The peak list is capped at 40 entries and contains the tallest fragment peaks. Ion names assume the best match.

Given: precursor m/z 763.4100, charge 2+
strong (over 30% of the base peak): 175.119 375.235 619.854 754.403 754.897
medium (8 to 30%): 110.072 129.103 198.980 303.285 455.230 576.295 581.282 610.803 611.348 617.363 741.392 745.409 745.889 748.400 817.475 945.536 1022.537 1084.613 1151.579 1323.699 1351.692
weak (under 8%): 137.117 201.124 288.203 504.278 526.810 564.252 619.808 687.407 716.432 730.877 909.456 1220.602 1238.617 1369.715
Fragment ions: 175.119 y1; 288.203 y2; 375.235 y3; 504.278 y4; 617.363 y5; 716.432 y6; 817.475 y7; 945.536 y8; 619.854 y10^2; 581.282 b5; 909.456 b8; 455.230 b8^2; 1022.537 b9; 1151.579 b10; 576.295 b10^2; 1238.617 b11; 619.808 b11^2; 1351.692 b12; 1084.613 y9-NH3; 611.348 y10-NH3^2; 564.252 b5-NH3; 1220.602 b11-H2O; 610.803 b11-H2O^2; 1323.699 a12; 754.403 prec-H2O^2; 754.897 prec-NH3^2; 201.124 internal TV; 110.072 imm H
Candidates:
1. ASEHRQTVLESIR, 0.99
Theoretical neutral mass: 1524.8009 Da; Precursor mass error: +3.0 ppm; Cleavages seen: 9 of 12; Taxon: Homo sapiens; Precursor neutral mass: 1524.805 Da; Order taken from the database: A1-E3, H4-R5

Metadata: Sample organism: Homo sapiens. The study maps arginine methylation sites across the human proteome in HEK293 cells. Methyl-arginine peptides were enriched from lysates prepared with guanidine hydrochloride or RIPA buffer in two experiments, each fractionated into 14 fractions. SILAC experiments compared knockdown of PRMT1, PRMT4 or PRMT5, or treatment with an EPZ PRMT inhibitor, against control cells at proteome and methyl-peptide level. Peptides were produced with trypsin as the protease. Fragmentation was carried out by HCD.